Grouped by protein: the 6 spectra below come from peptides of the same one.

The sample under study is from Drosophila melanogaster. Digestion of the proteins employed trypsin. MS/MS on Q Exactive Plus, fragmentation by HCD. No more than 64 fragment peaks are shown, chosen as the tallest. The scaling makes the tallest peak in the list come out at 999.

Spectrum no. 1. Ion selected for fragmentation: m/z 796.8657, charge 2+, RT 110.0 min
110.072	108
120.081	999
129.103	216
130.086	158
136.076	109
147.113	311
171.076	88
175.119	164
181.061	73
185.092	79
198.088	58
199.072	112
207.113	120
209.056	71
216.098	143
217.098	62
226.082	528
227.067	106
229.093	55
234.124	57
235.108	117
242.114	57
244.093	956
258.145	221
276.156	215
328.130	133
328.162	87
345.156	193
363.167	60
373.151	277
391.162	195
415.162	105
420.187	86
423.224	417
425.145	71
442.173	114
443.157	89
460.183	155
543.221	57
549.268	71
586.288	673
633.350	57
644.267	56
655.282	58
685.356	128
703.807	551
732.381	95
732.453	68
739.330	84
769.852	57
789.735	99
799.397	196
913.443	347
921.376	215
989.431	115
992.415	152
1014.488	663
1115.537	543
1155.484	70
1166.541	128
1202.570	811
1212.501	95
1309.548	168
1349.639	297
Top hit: ENFSTTNNVYFEK (very strong, 99%)
What each peak is:
m/z 147.113: y1
m/z 276.156: y2
m/z 423.224: y3
m/z 586.288: y4
m/z 685.356: y5
m/z 799.397: y6
m/z 913.443: y7
m/z 1014.488: y8
m/z 1115.537: y9
m/z 1202.570: y10
m/z 1349.639: y11
m/z 244.093: b2
m/z 391.162: b3
m/z 129.103: y1-18
m/z 130.086: y1-17
m/z 258.145: y2-18
m/z 549.268: y9-18^2
m/z 226.082: b2-18
m/z 227.067: b2-17
m/z 373.151: b3-18
m/z 460.183: b4-18
m/z 989.431: b9-18
m/z 216.098: a2
m/z 363.167: a3
m/z 207.113: int FS-28
m/z 217.098: int FS-18
m/z 229.093: int NN
m/z 235.108: int FS
m/z 328.162: int NNV
m/z 120.081: imm F
m/z 136.076: imm Y

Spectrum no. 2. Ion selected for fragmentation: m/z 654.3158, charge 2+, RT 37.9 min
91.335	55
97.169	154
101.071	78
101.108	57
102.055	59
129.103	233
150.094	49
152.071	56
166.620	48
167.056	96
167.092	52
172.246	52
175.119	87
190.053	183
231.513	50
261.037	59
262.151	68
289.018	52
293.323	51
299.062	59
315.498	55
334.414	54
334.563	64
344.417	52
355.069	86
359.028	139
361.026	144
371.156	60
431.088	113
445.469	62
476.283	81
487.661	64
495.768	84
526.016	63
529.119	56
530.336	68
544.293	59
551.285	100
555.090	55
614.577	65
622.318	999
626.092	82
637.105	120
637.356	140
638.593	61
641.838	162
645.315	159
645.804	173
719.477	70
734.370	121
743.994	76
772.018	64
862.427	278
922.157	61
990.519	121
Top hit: [+42.0106]-M[+15.9949]QKQEETLSR (very strong, 99%)
What each peak is:
m/z 175.119: y1
m/z 262.151: y2
m/z 476.283: y4
m/z 734.370: y6
m/z 862.427: y7
m/z 990.519: y8
m/z 495.768: y8^2
m/z 190.053: b1
m/z 551.285: y9-17^2
m/z 622.318: precursor-64^2
m/z 645.315: precursor-18^2
m/z 645.804: precursor-17^2
m/z 101.071: imm Q
m/z 101.108: imm K
m/z 102.055: imm E

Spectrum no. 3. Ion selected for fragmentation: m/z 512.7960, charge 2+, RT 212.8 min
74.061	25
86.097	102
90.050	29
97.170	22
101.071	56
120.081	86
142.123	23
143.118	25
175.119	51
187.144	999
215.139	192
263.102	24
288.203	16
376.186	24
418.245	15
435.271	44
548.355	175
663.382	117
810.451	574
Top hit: TIFDIFLR (very strong, 99%)
What each peak is:
m/z 175.119: y1
m/z 288.203: y2
m/z 435.271: y3
m/z 548.355: y4
m/z 663.382: y5
m/z 810.451: y6
m/z 215.139: b2
m/z 418.245: y3-17
m/z 74.061: a1
m/z 187.144: a2
m/z 263.102: int FD
m/z 376.186: int IFD
m/z 86.097: imm L/I
m/z 120.081: imm F

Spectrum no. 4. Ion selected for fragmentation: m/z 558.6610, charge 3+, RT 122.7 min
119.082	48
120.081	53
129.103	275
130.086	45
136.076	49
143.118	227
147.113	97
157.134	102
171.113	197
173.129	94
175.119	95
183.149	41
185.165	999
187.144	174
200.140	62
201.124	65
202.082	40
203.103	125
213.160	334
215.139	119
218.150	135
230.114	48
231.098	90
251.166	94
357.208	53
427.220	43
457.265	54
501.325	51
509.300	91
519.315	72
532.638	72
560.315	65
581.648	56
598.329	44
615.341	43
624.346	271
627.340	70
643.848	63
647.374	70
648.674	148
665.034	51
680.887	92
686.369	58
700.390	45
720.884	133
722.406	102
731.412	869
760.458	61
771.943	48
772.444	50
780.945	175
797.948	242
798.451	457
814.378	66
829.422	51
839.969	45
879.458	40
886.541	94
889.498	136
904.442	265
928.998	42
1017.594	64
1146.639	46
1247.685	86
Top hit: IVTLTEKEIQTSIAK (very strong, 99%)
What each peak is:
m/z 147.113: y1
m/z 218.150: y2
m/z 519.315: y5
m/z 647.374: y6
m/z 760.458: y7
m/z 889.498: y8
m/z 1017.594: y9
m/z 509.300: y9^2
m/z 1146.639: y10
m/z 1247.685: y11
m/z 624.346: y11^2
m/z 680.887: y12^2
m/z 731.412: y13^2
m/z 780.945: y14^2
m/z 213.160: b2
m/z 129.103: y1-18
m/z 130.086: y1-17
m/z 200.140: y2-18
m/z 201.124: y2-17
m/z 615.341: y11-18^2
m/z 722.406: y13-18^2
m/z 771.943: y14-18^2
m/z 185.165: a2
m/z 187.144: int TL-28
m/z 203.103: int TE-28
m/z 215.139: int TL
m/z 230.114: int QT
m/z 231.098: int TE
m/z 772.444: y14-18^2 M+1

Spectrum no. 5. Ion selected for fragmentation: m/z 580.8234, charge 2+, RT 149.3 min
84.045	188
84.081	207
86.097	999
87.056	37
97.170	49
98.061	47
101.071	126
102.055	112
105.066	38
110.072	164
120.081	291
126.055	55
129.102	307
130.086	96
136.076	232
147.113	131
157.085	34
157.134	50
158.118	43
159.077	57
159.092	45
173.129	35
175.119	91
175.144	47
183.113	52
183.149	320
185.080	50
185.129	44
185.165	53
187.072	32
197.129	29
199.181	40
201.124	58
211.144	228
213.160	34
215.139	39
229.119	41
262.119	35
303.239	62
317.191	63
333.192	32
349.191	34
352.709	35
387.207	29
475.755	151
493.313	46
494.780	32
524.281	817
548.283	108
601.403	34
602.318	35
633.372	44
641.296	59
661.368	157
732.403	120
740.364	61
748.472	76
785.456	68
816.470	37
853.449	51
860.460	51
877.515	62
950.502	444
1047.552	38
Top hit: IPPIVYEMAK (very strong, 99%)
What each peak is:
m/z 147.113: y1
m/z 349.191: y3
m/z 641.296: y5
m/z 740.364: y6
m/z 853.449: y7
m/z 950.502: y8
m/z 475.755: y8^2
m/z 1047.552: y9
m/z 524.281: y9^2
m/z 211.144: b2
m/z 129.102: y1-18
m/z 130.086: y1-17
m/z 201.124: y2-17
m/z 183.149: a2
m/z 185.165: int IV-28
m/z 213.160: int IV
m/z 602.318: int PIVYE
m/z 84.045: imm E-18
m/z 84.081: imm K-17
m/z 86.097: imm L/I
m/z 102.055: imm E
m/z 136.076: imm Y

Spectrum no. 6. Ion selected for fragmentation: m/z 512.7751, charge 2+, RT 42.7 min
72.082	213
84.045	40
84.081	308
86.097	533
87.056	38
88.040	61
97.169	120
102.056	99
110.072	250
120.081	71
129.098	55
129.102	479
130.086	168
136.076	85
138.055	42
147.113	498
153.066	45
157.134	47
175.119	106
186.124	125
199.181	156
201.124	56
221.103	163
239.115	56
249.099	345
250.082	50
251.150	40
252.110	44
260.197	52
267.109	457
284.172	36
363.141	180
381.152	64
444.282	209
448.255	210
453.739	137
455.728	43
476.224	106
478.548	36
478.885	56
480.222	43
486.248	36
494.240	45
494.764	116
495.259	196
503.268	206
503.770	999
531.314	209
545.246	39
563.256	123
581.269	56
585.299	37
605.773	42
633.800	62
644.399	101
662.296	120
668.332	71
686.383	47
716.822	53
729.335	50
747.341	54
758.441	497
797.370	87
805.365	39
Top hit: EHNLSPSIK (very strong, 99%)
What each peak is:
m/z 147.113: y1
m/z 260.197: y2
m/z 444.282: y4
m/z 531.314: y5
m/z 644.399: y6
m/z 758.441: y7
m/z 448.255: y8^2
m/z 267.109: b2
m/z 381.152: b3
m/z 494.240: b4
m/z 581.269: b5
m/z 129.102: y1-18
m/z 130.086: y1-17
m/z 249.099: b2-18
m/z 363.141: b3-18
m/z 476.224: b4-18
m/z 563.256: b5-18
m/z 747.341: b7-18
m/z 102.056: a1
m/z 239.115: a2
m/z 503.770: precursor-18^2
m/z 201.124: int LS
m/z 252.110: int HN
m/z 84.045: imm E-18
m/z 84.081: imm K-17
m/z 86.097: imm L/I
m/z 87.056: imm N
m/z 110.072: imm H

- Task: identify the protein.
  Integrator complex assembly factor Brat1 (Brat1, Q9VDE8).

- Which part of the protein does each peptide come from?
  MQKQEETLSR (1-10), TIFDIFLR (13-20), ENFSTTNNVYFEK (21-33), EHNLSPSIK (111-119), IPPIVYEMAK (633-642), IVTLTEKEIQTSIAK (771-785).

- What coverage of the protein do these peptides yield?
  7%, that is 65 of 974 residues.